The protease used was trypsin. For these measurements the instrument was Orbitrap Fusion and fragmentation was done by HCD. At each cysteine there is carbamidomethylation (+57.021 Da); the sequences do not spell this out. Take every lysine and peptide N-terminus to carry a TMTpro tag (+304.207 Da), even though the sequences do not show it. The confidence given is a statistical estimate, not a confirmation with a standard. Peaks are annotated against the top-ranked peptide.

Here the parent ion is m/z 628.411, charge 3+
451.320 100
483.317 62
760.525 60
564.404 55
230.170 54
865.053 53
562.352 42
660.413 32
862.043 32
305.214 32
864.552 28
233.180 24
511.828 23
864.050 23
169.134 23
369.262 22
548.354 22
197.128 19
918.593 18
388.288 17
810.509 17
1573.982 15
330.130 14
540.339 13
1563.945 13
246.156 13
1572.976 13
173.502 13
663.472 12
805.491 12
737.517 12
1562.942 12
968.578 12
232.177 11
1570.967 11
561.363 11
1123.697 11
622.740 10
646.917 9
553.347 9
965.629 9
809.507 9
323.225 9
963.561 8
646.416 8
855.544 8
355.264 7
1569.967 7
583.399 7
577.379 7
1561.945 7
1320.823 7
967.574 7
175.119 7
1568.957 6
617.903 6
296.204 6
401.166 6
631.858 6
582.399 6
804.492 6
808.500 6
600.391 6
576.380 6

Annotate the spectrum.
- 169.134: int. PV-CO
- 197.128: int. PV
- 305.214: tag ion
- 369.262: b1^2
- 451.320: y1
- 483.317: b3^2
- 511.828: b4^2
- 553.347: b5-H2O^2
- 562.352: b5^2
- 564.404: y2
- 622.740: prec-NH3^3
- 660.413: b7^2
- 663.472: y3
- 737.517: b1
- 760.525: y4
- 918.593: y6
- 965.629: b3
- 1123.697: b5

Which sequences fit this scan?
KLDGTPVIK (firm)

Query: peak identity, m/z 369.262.
It is b1^2 at m/z 369.262: the first residue (K), charge 2+.

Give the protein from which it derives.
Dynein axonemal light chain 1 (Dnal1, A0A096MJZ0), residues 175 to 183.

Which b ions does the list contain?
b1, b3, b4, b5 and b7.